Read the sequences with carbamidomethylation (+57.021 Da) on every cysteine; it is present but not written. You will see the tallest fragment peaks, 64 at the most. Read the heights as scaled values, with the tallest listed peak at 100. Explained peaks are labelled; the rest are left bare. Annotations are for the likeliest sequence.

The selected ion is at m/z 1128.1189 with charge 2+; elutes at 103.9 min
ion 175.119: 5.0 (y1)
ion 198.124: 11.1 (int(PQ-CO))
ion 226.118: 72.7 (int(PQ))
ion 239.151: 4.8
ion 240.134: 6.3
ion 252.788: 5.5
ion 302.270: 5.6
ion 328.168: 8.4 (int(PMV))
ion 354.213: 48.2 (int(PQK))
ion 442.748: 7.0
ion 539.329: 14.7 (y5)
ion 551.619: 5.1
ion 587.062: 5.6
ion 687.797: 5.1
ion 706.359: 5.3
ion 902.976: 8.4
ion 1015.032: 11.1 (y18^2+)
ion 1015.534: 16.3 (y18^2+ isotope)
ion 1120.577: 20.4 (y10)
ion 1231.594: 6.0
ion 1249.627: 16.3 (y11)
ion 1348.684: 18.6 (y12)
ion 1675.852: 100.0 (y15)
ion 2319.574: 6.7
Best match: LIPQKPMVVEPFSSYPPLGR
Confidence: strong
Calculated monoisotopic mass: 2254.2184 Da
Precursor error: +2.1 ppm
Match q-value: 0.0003
From protein: Elongation factor 1-alpha (LOC127358272, A0A8C4GTH8)
Protein positions: 404-423
Taxon: Dicentrarchus labrax
Order not shown by the fragments: P3-K5, P6-V8, P11-Y15, P16-G19

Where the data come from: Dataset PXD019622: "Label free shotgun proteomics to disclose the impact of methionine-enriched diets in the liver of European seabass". Sample source (organism): Dicentrarchus labrax. Sample conditions: material: liver; time: 85 days of feeding. Proteolysis: trypsin. Acquisition instrument: Q Exactive.